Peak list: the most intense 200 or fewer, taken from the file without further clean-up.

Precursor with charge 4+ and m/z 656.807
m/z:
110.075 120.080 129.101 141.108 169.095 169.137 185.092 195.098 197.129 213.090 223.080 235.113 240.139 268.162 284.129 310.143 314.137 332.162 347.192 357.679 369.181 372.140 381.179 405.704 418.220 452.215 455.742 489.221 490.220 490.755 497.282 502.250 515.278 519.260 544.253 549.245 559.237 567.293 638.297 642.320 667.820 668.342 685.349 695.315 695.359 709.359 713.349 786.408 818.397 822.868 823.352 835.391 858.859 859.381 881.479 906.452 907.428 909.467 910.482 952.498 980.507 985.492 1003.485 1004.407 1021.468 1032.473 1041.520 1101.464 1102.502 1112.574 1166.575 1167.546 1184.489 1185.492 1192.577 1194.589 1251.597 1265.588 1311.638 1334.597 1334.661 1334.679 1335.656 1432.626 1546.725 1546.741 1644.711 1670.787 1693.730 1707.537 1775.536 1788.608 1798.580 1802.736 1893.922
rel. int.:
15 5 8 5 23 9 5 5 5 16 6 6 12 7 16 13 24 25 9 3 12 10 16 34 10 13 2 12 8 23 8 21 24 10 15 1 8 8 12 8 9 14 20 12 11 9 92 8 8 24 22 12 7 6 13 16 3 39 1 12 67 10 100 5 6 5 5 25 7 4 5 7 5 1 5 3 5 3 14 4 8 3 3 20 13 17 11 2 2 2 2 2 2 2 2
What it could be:
- GHHGPVGAPVAPDPAYPAS[Phospho]GGHPAAEK (prob. 99%)
Modified residues: phosphorylation on S19 | Molecular formula: C113H167N34O37P | Explained intensity: 59% | Bond coverage: 11 of 26 | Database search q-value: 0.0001 | Precursor neutral mass: 2623.199 Da
Fragment matches: 347.192 y3, 515.278 y5, 709.359 y7, 1004.407 y10, 1101.464 y11, 1432.626 y14, 1644.711 y16, 822.868 y16 2+, 642.320 b7, 713.349 b8, 405.704 b9 2+, 909.467 b10, 980.507 b11, 490.755 b11 2+, 1192.577 b13, 129.101 y1-H2O, 835.391 y9-H3PO4, 906.452 y10-H3PO4, 1003.485 y11-H3PO4, 502.250 y11-H3PO4 2+, 1166.575 y12-H3PO4, 1334.661 y14-H3PO4, 667.820 y14-H3PO4 2+, 1546.725 y16-H3PO4, 907.428 y19-H3PO4 2+, 314.137 b3-H2O, 685.349 a8, 169.095 AP internal, 197.129 PV internal, 332.162 PAY internal, 1335.656 y14-H3PO4 isotope

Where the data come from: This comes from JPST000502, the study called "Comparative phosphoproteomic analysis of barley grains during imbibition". Conditions of this sample: organism: Hordeum vulgare; strain: Golden Promise; material: embryo; extract: phosphopeptide enrichment (HAMMOC, titania). Protein digestion was performed with trypsin. Mass spectrometer used: TripleTOF 5600.